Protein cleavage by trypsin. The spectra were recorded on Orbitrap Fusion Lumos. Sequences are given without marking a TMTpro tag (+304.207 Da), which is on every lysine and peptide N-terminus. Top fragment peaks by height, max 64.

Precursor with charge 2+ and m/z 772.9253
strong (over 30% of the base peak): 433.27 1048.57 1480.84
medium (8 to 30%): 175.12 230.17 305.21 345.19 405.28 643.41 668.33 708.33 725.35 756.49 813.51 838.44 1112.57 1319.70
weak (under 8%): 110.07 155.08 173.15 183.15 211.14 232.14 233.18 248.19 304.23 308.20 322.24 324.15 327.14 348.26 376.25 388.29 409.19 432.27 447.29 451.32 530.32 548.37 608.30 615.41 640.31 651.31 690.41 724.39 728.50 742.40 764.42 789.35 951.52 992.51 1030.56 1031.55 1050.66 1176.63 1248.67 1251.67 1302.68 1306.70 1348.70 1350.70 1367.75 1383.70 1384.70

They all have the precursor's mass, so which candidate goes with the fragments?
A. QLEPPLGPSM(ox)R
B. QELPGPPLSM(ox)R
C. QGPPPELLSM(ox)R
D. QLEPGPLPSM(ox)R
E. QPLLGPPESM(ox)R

E.

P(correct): 0.99
Explained peaks: y1 at 175.12, intact tag at 305.21, PPE internal at 324.15, y3-CH4SO at 345.19, a1 at 405.28, y3 at 409.19, b1 at 433.27, b2 at 530.32, a3 at 615.41, b3 at 643.41, y6-CH4SO at 668.33, y7-CH4SO at 725.35, a4 at 728.50, b4 at 756.49, prec-NH3 2+ at 764.42, y7 at 789.35, b5 at 813.51, y8-CH4SO at 838.44, y9-CH4SO at 951.52, y10-CH4SO at 1048.57, y10 at 1112.57